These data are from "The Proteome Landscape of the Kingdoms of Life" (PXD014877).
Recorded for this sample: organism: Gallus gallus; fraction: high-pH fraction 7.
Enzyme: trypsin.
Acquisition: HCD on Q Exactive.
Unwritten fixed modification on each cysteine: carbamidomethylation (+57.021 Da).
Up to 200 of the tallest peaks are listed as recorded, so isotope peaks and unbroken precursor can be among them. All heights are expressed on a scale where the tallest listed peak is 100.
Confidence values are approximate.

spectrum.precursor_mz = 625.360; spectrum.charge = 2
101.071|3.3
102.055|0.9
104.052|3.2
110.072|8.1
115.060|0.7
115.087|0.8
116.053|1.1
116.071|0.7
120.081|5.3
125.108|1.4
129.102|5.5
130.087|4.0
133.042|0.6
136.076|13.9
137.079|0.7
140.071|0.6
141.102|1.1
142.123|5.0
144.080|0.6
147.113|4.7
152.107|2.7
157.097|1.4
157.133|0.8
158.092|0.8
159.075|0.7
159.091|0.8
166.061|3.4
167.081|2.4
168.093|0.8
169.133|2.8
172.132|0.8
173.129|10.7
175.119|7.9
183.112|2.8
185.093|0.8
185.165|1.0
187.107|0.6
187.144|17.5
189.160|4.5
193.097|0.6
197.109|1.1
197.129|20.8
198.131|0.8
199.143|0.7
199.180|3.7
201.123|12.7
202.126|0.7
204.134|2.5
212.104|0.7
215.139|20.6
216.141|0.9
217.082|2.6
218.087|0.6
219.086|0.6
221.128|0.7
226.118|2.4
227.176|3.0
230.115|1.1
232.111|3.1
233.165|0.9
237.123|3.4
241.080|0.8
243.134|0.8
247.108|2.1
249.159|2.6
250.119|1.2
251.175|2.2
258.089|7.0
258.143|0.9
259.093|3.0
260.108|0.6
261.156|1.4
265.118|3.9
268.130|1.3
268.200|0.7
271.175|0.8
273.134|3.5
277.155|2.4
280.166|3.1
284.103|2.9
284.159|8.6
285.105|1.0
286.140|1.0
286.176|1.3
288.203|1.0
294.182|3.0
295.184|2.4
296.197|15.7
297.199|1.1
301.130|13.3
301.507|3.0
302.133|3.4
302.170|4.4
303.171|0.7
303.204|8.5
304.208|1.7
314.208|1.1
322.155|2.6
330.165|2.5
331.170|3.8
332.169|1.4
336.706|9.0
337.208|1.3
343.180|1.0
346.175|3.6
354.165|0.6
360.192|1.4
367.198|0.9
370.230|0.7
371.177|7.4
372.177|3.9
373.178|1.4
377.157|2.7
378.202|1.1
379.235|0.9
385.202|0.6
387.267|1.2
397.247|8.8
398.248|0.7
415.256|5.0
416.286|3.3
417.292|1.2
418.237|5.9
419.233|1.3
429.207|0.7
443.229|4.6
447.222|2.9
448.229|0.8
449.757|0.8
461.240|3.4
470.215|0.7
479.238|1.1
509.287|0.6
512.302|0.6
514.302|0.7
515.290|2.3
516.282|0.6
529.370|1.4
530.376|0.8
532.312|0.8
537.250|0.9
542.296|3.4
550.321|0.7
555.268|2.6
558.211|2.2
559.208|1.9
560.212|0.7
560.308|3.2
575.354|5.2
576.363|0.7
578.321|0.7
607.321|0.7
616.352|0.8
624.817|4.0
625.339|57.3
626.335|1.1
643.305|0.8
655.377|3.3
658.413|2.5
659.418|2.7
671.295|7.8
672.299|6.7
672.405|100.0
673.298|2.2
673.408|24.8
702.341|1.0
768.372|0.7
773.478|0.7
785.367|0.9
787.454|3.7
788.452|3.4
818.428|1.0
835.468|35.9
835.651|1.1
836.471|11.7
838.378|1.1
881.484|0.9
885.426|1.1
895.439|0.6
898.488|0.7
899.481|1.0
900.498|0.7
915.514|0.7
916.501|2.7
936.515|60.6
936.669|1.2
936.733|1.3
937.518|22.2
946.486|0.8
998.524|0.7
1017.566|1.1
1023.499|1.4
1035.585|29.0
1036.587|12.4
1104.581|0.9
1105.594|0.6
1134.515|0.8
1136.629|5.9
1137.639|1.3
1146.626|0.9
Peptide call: LTVTYPSTVLR
Estimated confidence: very high
PTMs: none
Theoretical neutral mass: 1248.7078 Da
Explained intensity: 59%
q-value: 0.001
Protein's organism: Gallus gallus
Residues the ladder does not order: S7-T8
Peaks accounted for: y1+ 175.119 | y2+ 288.203 | y3+ 387.267 | y5+ 575.354 | y6+ 672.405 | y6++ 336.706 | y7+ 835.468 | y7++ 418.237 | y8+ 936.515 | y9+ 1035.585 | y10+ 1136.629 | b2+ 215.139 | b3+ 314.208 | b4+ 415.256 | b5+ 578.321 | y1-NH3+ 158.092 | y2-NH3+ 271.175 | y6-NH3+ 655.377 | y9-H2O+ 1017.566 | y9-H2O++ 509.287 | b2-H2O+ 197.129 | b3-H2O+ 296.197 | b4-H2O+ 397.247 | b5-H2O+ 560.308 | a2+ 187.144 | a5+ 550.321 | precursor-H2O++ 616.352 | int PS-CO 157.097 | int PS-H2O 167.081 | int TV-CO 173.129 | int TV-H2O 183.112 | int PS 185.093 | int TV 201.123 | int TY-CO 237.123 | int TY-H2O 247.108 | int TY 265.118 | int PST-H2O 268.130 | int TVT-H2O 284.159 | int PST 286.140 | int TVT 302.170 | int VTYP 461.240 | imm. Y 136.076 | imm. Y iso1 137.079 | b2-H2O+ iso1 198.131 | int TV iso1 202.126 | b2+ iso1 216.141 | b3-H2O+ iso1 297.199 | int TVT iso1 303.171 | y6++ iso1 337.208 | b4-H2O+ iso1 398.248 | y5+ iso1 576.363 | y6+ iso1 673.408 | y7+ iso1 836.471 | y8+ iso1 937.518 | y9+ iso1 1036.587 | y10+ iso1 1137.639